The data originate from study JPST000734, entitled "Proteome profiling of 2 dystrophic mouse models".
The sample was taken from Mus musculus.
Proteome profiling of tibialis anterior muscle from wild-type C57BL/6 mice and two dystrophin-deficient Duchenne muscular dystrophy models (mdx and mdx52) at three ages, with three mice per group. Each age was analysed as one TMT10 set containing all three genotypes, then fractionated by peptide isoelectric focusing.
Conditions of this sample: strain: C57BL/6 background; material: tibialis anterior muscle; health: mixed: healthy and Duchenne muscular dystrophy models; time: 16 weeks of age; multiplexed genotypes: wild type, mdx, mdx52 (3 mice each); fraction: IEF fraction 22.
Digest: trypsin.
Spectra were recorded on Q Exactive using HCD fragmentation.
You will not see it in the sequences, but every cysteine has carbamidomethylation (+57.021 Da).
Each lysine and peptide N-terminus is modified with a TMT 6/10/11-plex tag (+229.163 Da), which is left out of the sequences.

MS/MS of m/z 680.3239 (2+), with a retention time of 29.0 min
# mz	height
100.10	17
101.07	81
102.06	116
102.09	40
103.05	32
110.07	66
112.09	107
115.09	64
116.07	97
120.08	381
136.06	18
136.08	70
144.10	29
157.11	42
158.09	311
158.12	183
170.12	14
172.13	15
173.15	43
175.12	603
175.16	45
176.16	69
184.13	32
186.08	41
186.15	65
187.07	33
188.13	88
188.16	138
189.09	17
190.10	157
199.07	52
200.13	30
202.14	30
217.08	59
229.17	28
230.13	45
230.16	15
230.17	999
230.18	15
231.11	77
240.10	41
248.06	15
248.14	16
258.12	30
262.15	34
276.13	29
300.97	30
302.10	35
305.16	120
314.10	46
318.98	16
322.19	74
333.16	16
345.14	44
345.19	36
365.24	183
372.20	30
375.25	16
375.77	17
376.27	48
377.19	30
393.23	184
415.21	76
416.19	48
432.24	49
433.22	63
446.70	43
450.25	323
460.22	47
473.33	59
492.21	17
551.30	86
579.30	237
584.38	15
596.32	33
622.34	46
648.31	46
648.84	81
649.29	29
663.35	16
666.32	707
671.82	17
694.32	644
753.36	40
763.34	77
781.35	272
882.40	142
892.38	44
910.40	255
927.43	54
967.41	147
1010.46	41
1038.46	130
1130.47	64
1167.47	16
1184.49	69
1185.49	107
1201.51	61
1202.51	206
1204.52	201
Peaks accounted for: 175.12 is y1 +R, 322.19 is y2 +F, 666.32 is y5 +SEQ, 967.41 is y8 +GED, 393.23 is b1 +Y, 579.30 is b3 +GE, 694.32 is b4 +D, 781.35 is b5 +S, 910.40 is b6 +E, 1038.46 is b7 +Q, 157.11 is y1-18, 158.09 is y1-17, 305.16 is y2-17, 432.24 is y3-18, 433.22 is y3-17, 648.31 is y5-18, 649.29 is y5-17, 763.34 is b5-18, 892.38 is b6-18, 365.24 is a1, 551.30 is a3, 753.36 is a5, 882.40 is a6, 1010.46 is a7, 187.07 is int(GE), 189.09 is int(SE-28), 199.07 is int(SE-18), 217.08 is int(SE), 248.14 is int(QF-28), 276.13 is int(QF), 302.10 is int(GED), 345.14 is int(SEQ), 492.21 is int(SEQF), 101.07 is immonium Q, 102.06 is immonium E, 112.09 is immonium R-17, 120.08 is immonium F, 136.08 is immonium Y, 230.17 is intact tag
Top candidate: YGEDSEQFR 99%
PTMs: only the fixed ones; Chemical formula: C56[13C]4H87N14[15N]O21; Theoretical neutral mass: 1358.6305 Da; Share of listed intensity explained: 65%; Bond coverage: 7 of 8; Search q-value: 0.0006; Source protein: Renin receptor (Atp6ap2, Q9CYN9); Organism: Mus musculus; Order not shown by the fragments: G2-E3